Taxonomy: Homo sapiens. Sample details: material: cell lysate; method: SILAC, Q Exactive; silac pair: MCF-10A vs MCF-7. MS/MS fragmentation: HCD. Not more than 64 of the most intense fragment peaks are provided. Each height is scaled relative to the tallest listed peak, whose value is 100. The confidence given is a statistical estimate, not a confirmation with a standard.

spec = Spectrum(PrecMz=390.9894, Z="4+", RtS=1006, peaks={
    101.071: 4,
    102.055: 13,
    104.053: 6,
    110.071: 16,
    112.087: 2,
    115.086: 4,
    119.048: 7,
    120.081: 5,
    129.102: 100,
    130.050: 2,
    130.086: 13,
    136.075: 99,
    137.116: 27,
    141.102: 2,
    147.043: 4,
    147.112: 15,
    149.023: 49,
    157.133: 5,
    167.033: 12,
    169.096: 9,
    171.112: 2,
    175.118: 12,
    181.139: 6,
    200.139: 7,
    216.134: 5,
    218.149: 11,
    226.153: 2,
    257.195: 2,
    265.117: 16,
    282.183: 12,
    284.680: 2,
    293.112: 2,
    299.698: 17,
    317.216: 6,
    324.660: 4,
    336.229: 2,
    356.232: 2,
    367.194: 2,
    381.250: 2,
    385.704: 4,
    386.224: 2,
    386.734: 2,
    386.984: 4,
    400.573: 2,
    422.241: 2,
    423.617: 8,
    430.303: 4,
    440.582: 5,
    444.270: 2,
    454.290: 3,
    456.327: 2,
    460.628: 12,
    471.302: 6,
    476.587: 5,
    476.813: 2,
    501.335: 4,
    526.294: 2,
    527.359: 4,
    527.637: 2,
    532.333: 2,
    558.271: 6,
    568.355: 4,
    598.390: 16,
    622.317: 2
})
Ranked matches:
1. YESKKAKKPALVAK (0.99)
Modifications: none
Formula: C72H125N19O19
Bonds covered: 8 of 13
Protein match: Elongation factor 1-beta (EEF1B2, P24534)
Protein's organism: Homo sapiens
Neutral mass: 1559.928 Da
Peak annotations:
| m/z | ion |
|---|---|
| 147.112 | y1 |
| 218.149 | y2 |
| 317.216 | y3 |
| 430.303 | y4 |
| 501.335 | y5 |
| 598.390 | y6 |
| 299.698 | y6 2+ |
| 527.359 | y10 2+ |
| 423.617 | y12 3+ |
| 293.112 | b2 |
| 129.102 | y1-H2O |
| 130.086 | y1-NH3 |
| 200.139 | y2-H2O |
| 265.117 | a2 |
| 386.734 | parent-NH3 4+ |
| 381.250 | internal PALV |
| 456.327 | internal KKAK |
| 102.055 | Imm-E |
| 136.075 | Imm-Y |